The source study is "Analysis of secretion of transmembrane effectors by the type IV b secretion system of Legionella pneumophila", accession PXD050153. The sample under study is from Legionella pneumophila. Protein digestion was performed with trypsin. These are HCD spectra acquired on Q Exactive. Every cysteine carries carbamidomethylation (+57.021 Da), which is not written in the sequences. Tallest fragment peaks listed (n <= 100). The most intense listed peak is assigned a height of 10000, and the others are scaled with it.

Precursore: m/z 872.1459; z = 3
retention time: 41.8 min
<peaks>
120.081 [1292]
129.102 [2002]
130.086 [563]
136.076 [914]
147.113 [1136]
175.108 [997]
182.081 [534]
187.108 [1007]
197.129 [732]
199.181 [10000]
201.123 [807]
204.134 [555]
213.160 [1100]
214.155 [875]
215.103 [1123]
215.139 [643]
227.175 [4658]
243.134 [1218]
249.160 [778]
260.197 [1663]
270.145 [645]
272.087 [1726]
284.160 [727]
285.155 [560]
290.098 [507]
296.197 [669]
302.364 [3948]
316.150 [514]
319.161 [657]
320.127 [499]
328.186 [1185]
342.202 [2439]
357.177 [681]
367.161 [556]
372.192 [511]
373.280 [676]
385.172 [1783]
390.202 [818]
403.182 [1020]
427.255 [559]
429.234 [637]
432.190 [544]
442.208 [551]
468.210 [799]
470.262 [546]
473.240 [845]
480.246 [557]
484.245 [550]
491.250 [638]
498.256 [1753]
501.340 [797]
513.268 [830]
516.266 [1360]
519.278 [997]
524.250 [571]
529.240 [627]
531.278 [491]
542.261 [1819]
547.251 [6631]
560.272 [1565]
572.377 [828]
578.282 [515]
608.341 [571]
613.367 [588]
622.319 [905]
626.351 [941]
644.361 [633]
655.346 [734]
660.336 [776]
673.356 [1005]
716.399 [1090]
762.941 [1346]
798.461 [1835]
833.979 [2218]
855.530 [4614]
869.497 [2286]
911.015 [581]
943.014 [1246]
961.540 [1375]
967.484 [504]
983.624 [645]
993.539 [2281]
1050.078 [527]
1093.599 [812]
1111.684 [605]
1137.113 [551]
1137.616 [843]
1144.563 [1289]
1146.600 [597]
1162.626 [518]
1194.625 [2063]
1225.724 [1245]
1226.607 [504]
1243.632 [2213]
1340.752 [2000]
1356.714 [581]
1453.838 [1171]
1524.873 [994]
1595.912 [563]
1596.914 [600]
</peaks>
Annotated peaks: y1 (147.113); y2 (260.197); y3 (373.280); y5 (501.340); y6 (572.377); y9 (855.530); y10 (983.624); y12 (1111.684); y13 (1225.724); y13++ (613.367); y14 (1340.752); y15 (1453.838); y16 (1524.873); y16++ (762.941); y17 (1595.912); y17++ (798.461); y18++ (833.979); y19++ (869.497); y20++ (943.014); y21++ (993.539); y22++ (1050.078); y23++ (1093.599); y24++ (1137.113); y25++ (1194.625); b2 (227.175); b3 (342.202); b4 (429.234); b5 (516.266); y1-H2O (129.102); y1-NH3 (130.086); y20-CH4SO++ (911.015); y21-CH4SO++ (961.540); y25-CH4SO++ (1162.626); b5-H2O (498.256); a2 (199.181); internal SV (187.108); internal LT-H2O (197.129); internal SL (201.123); internal LT (215.139); internal DSS-H2O (272.087); internal PSV (284.160); internal AAAA (285.155); internal DSS (290.098); internal IDS (316.150); internal TM[Oxidation]A (320.127); internal IDSS (403.182); y24++ M+1 (1137.616); y17 M+1 (1596.914)
Rank 1: IIDSSLTM[Oxidation]AAAAIDNGAKPSVAGAILK
Posterior probability: 0.99
Modified residues: oxidation on M8 | Chemical formula: C113H196N30O38S | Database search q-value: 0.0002